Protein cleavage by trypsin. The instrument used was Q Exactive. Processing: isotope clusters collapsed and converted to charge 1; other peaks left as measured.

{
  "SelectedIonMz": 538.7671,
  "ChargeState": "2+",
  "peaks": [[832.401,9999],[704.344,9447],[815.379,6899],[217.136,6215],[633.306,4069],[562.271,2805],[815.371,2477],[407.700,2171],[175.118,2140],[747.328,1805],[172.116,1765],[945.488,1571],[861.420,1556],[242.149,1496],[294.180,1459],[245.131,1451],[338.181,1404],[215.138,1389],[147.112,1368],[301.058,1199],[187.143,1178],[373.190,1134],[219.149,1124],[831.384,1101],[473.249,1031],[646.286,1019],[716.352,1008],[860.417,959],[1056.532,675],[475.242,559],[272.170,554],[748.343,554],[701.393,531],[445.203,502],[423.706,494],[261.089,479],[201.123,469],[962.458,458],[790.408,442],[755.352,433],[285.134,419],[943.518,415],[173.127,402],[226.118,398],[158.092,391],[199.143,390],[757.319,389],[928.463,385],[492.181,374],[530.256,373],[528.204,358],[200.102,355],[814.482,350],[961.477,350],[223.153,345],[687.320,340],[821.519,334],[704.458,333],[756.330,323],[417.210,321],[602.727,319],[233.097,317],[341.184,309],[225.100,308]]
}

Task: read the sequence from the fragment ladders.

The 2+ precursor at m/z 538.7671 corresponds to a neutral mass of 1075.520 Da.

y-ion series, C-terminus onward, starting at 19.018 (water plus a proton):
y1 175.118: +156.100 = R
y2 338.181: +163.063 = Y
y3 475.242: +137.061 = H
y4 562.271: +87.029 = S
y5 633.306: +71.035 = A
y6 704.344: +71.038 = A
y7 832.401: +128.057 = Q
y8 945.488: +113.087 = L/I
From the last y ion to the whole peptide (MH+): 131.04 = M

From a start of one proton (1.007), the b ions read from the N-terminal end:
b2 245.131: +244.124 = a gap that fits F + P, or L/I + M (order open)
b3 373.190: +128.059 = Q

Assigned peptide MLQAASHYR, theoretical mass 1075.523 Da. The masses do not tell L from I, so that choice is not read from the ladders.

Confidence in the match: very high
Explained peaks: y1 +R = 175.12 | y2 +Y = 338.18 | y3 +H = 475.24 | y4 +S = 562.27 | y5 +A = 633.31 | y6 +A = 704.34 | y7 +Q = 832.40 | y8 +L = 945.49 | y8²⁺ = 473.25 | b2 +ML = 245.13 | b3 +Q = 373.19 | y1-NH3 = 158.09 | y6-NH3 = 687.32 | y7-NH3 = 815.38 | y7-H2O²⁺ = 407.70 | y8-NH3 = 928.46 | a2 = 217.14 | precursor-NH3²⁺ = 530.26 | int(QA) = 200.10 | int(SH) = 225.10 | int(LQ) = 242.15